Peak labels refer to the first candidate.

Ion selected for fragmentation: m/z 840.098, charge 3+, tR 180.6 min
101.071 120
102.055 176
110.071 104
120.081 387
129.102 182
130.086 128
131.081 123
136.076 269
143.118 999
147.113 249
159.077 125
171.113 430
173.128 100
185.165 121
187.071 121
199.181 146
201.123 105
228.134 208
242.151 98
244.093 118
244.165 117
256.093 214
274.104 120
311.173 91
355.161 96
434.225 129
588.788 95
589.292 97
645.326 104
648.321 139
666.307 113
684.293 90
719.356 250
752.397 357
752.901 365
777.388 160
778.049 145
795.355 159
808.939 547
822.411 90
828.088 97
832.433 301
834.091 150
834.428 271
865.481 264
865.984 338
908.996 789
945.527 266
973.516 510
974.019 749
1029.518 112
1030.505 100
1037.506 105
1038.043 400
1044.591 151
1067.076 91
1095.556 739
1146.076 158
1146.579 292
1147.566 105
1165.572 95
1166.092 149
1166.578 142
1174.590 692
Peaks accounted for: y10++ (588.788) | y11++ +L (645.326) | y13++ +TL (752.397) | y14++ +L (808.939) | y15++ +I (865.481) | y16++ +S (908.996) | y17++ +E (973.516) | y18++ +E (1038.043) | y19++ +D (1095.556) | y20++ +T (1146.076) | y21++ +G (1174.590) | b2+ +GL (171.113) | b3+ +G (228.134) | y18-NH3++ (1029.518) | y21-H2O++ (1165.572) | b4-H2O+ (311.173) | a2+ (143.118) | p-H2O+++ (834.091) | p-NH3+++ (834.428) | GT-CO internal (131.081) | GT internal (159.077) | SI-CO internal (173.128) | SI internal (201.123) | GTD-H2O internal (256.093) | GTD internal (274.104) | imm. Q (101.071) | imm. E (102.055) | y10++ isotope (589.292) | y13++ isotope (752.901) | y15++ isotope (865.984) | y17++ isotope (974.019) | y20++ isotope (1146.579)
Peptide candidates:
  GLGTDEESILTLLTSRSNAQRQE, 0.99
Theoretical neutral mass: 2517.2671 Da | Backbone bonds with an ion: 11 of 22 | Species: Homo sapiens | Neutral mass: 2517.272 Da

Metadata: Sampled organism(s): Homo sapiens. Conditions of this sample: method: Q Exactive, LC-MS/MS. Method used for fragmentation: HCD.